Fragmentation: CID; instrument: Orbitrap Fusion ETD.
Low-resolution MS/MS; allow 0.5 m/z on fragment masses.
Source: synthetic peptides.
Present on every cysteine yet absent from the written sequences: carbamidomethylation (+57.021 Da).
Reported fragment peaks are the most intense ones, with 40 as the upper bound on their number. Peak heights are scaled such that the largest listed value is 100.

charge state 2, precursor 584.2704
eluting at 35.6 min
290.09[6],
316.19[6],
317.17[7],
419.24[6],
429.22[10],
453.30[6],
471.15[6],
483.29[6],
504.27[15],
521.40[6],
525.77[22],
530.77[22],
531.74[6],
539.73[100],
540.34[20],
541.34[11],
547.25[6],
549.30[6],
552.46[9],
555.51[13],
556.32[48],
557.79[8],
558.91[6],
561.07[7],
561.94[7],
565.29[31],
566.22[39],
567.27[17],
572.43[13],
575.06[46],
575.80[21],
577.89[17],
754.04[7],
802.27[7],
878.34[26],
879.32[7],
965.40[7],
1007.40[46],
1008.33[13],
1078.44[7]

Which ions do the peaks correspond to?
290.09 -> y3; 802.27 -> y7; 965.40 -> y8; 483.29 -> y8^2; 878.34 -> b7; 1007.40 -> b8; 504.27 -> b8^2; 1078.44 -> b9; 539.73 -> b9^2; 575.06 -> parent-H2O^2; 879.32 -> b7 iso1; 1008.33 -> b8 iso1

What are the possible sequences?
SDYYHVLEAA - almost certain

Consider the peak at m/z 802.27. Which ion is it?
m/z 802.27 is identified as y7, representing the last 7 residues (YHVLEAA), charge 1+.